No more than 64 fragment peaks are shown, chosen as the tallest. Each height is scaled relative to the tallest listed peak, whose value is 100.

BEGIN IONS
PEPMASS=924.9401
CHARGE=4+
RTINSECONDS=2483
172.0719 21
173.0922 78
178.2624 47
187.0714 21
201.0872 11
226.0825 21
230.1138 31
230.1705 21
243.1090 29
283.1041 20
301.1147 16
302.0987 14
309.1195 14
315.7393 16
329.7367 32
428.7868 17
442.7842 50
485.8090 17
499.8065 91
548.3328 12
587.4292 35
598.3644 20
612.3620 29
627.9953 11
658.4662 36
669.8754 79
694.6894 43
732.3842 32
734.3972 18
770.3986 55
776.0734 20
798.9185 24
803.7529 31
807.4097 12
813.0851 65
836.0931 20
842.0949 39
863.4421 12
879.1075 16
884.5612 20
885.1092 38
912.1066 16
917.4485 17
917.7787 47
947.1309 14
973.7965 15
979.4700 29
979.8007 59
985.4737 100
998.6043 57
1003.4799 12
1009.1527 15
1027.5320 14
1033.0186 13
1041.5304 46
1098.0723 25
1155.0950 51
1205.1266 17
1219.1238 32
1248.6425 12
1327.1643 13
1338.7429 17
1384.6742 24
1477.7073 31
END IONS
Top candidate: (tmt)-K(tmt)APENPQDEEERAELNQSEDADAAENGAGGP, 0.99
Elemental formula: C145[13C]8H240N42[15N]2O62
Precursor error: +3.4 ppm
Intensity explained: 74%
Observed mass: 3695.731 Da
Matched peaks: {"internal NG": 172.0719, "y2": 173.0922, "internal DA": 187.0714, "internal AE": 201.0872, "y3": 230.1138, "cleaved tag": 230.1705, "internal NQ": 243.1090, "internal ENG-H2O": 283.1041, "internal ENG": 301.1147, "internal DAD": 302.0987, "b2^2+": 329.7367, "b4^2+": 442.7842, "b5^2+": 499.8065, "b6^2+": 548.3328, "b1": 587.4292, "b7^2+": 612.3620, "b12^3+": 627.9953, "b2": 658.4662, "b8^2+": 669.8754, "b14^3+": 694.6894, "b15^3+": 732.3842, "b9^2+": 734.3972, "b16^3+": 770.3986, "b10^2+": 798.9185, "b17^3+": 813.0851, "b18^3+": 842.0949, "b11^2+": 863.4421, "b4": 884.5612, "b19^3+": 885.1092, "b21^3+": 947.1309, "b22^3+": 985.4737, "b5": 998.6043, "b23^3+": 1009.1527, "b14-NH3^2+": 1033.0186, "b14^2+": 1041.5304, "b15^2+": 1098.0723, "b16^2+": 1155.0950, "b17^2+": 1219.1238, "b19^2+": 1327.1643, "b8": 1338.7429, "b20^2+": 1384.6742, "b22^2+": 1477.7073}

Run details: The biological source of the sample is Cricetulus griseus. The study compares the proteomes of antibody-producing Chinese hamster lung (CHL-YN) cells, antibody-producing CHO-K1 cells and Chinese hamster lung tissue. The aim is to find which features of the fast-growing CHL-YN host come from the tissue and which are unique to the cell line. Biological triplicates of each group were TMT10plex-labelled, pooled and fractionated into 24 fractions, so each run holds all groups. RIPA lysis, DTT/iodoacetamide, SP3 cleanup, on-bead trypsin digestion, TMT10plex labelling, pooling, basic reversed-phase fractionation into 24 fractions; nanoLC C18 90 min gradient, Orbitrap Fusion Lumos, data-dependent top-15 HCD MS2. Sample details: tmt channels: CHO-K1-IgG cells, CHL-YN-IgG cells, lung tissue (triplicates); fraction: 24. Protease used: trypsin. The instrument in this experiment was Orbitrap Fusion Lumos; ions were fragmented by HCD.